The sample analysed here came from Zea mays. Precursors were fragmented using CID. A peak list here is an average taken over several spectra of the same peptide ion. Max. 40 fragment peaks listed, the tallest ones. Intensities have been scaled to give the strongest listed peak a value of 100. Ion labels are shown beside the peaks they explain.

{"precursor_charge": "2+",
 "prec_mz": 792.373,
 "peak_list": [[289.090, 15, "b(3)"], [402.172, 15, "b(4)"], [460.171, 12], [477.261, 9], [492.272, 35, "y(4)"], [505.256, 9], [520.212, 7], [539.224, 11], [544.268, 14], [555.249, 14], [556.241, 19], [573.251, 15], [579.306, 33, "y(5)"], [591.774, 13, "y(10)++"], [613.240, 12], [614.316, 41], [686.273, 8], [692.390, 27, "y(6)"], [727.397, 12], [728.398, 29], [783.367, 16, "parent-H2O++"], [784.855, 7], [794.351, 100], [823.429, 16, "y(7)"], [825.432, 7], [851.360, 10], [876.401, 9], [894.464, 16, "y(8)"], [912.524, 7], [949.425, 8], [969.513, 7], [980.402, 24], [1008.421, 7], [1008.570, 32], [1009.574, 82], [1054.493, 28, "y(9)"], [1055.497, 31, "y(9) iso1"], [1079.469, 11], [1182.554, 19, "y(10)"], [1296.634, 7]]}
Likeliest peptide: GC(cam)ALQC(cam)AMLSPTFK
P(correct): 99%
Molecular formula: C67H110N18O20S3; Matched intensity: 33%